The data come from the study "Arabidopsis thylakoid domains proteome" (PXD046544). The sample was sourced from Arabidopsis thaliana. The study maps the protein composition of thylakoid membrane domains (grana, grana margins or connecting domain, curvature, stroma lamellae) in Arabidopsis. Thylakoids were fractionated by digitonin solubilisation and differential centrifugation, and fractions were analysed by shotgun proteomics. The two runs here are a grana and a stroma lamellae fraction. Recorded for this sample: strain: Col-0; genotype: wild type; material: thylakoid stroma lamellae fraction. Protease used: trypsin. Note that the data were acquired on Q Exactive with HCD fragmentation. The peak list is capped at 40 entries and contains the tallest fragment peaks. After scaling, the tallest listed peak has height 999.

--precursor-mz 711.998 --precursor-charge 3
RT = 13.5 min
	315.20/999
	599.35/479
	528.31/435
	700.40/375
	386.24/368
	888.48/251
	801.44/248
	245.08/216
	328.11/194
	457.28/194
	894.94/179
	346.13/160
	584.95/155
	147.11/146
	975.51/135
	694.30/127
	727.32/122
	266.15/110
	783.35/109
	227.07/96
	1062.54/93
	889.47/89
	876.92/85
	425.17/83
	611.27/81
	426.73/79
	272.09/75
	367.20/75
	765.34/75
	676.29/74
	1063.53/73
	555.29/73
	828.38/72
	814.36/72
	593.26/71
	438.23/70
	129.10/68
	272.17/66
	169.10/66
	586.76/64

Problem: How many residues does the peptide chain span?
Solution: The peptide is 23 residues long.

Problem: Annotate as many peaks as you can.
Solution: 147.11 y1 +K, 315.20 y3 +PA, 386.24 y4 +A, 457.28 y5 +A, 528.31 y6 +A, 599.35 y7 +A, 700.40 y8 +T, 801.44 y9 +T, 888.48 y10 +S, 975.51 y11 +S, 1062.54 y12 +S, 894.94 y20^2, 245.08 b2 +ED, 346.13 b3 +T, 611.27 b6 +PPA, 783.35 b8 +TA, 129.10 y1-H2O, 227.07 b2-H2O, 328.11 b3-H2O, 425.17 b4-H2O, 593.26 b6-H2O, 694.30 b7-H2O, 765.34 b8-H2O, 169.10 int(PA), 266.15 int(PPA), 367.20 int(TPPA), 438.23 int(PPATA)

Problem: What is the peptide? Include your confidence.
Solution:
- EDTPPATASSDSSSTTAAAAPAK: firm, 99%

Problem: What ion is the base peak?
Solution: Peak m/z 315.20 -> y3: the last 3 residues (PAK), charge 1+.

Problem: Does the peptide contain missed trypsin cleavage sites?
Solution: No missed sites.

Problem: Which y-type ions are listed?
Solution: y1, y3, y4, y5, y6, y7, y8, y9, y10, y11, y12 and y20.